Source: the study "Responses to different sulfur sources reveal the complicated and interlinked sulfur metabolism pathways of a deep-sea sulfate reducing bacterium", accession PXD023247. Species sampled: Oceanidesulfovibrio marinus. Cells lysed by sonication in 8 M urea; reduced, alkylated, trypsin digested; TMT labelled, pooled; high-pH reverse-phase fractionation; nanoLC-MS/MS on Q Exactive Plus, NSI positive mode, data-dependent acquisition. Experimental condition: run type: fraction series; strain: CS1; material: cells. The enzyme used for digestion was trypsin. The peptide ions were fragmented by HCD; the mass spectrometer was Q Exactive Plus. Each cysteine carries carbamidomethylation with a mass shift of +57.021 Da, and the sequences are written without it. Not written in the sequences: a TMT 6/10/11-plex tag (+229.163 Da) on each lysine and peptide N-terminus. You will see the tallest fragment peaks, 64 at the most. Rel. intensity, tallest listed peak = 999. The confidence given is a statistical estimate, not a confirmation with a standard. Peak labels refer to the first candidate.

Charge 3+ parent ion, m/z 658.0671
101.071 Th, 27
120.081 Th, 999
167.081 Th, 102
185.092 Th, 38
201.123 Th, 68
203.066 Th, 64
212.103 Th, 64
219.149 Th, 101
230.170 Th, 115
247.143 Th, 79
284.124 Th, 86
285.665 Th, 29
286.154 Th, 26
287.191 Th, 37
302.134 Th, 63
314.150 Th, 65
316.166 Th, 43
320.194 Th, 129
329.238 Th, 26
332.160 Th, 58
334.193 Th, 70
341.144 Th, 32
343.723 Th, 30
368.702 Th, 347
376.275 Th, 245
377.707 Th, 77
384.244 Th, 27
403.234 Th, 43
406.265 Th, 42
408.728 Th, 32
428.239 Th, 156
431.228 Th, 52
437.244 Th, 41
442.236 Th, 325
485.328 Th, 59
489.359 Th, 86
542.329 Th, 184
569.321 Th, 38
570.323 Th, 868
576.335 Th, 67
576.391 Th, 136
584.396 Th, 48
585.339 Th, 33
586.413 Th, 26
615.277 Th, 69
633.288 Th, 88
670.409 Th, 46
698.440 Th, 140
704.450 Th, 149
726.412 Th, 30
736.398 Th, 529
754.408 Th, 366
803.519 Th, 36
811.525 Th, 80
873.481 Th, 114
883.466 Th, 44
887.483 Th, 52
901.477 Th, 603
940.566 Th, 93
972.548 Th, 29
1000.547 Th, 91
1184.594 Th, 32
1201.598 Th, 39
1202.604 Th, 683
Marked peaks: 376.275 [y1], 489.359 [y2], 576.391 [y3], 704.450 [y4], 803.519 [y5], 287.191 [b1], 485.328 [b3], 584.396 [b4], 698.440 [b5], 811.525 [b6], 940.566 [b7], 343.723 [y4-H2O²⁺], 101.071 [imm Q], 230.170 [tag ion]
Candidates:
1. GVVVNIEQTVQSIK (90%)
Modifications: only the fixed ones; Elemental formula: C82[13C]8H156N20[15N]2O26; Precursor mass error: +1.2 ppm; Explained intensity: 15%; Protein: Cell division protein FtsA (ftsA, A0A6P1ZMZ6); Species: Oceanidesulfovibrio marinus; Measured neutral mass: 1971.179 Da